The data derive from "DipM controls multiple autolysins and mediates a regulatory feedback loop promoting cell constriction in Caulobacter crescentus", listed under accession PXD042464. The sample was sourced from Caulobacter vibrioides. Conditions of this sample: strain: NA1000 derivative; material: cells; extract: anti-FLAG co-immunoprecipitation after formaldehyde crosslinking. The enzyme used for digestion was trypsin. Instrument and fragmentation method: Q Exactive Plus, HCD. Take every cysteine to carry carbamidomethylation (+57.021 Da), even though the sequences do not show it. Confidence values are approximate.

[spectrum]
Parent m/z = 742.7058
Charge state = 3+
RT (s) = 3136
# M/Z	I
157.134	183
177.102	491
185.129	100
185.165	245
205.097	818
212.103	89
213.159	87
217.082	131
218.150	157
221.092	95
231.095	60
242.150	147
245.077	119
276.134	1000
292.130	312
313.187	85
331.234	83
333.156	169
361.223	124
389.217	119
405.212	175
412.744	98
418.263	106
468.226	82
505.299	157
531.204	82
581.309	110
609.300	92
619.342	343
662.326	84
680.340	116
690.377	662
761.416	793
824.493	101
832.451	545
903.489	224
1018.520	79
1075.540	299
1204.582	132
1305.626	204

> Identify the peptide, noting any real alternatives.
GFAIGYALQTEGDAAAANSSLAK (very high)

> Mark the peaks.
276.134 b3; 205.097 b2; 761.416 y8; 690.377 y7; 832.451 y9; 177.102 a2; 619.342 y6; 292.130 int(GYA); 1075.540 y12; 903.489 y10; 1305.626 y14; 157.134 int(AI-CO); 405.212 int(AIGY); 505.299 y5; 218.150 y2; 242.150 int(LQ); 1204.582 y13; 361.223 a4; 389.217 b4; 680.340 b7; 581.309 a6; 418.263 y4; 185.129 int(AI); 221.092 int(GY); 609.300 b6; 313.187 int(ALQ); 662.326 b7-H2O; 331.234 y3; 1018.520 y11

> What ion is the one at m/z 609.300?
The identity of the m/z 609.300 peak is b6: the first 6 residues (GFAIGY), charge 1+.

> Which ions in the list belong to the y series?
y2, y3, y4, y5, y6, y7, y8, y9, y10, y11, y12, y13 and y14.

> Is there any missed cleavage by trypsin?
Zero.

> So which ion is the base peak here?
m/z 276.134, ion b3, the first 3 residues (GFA), charge 1+.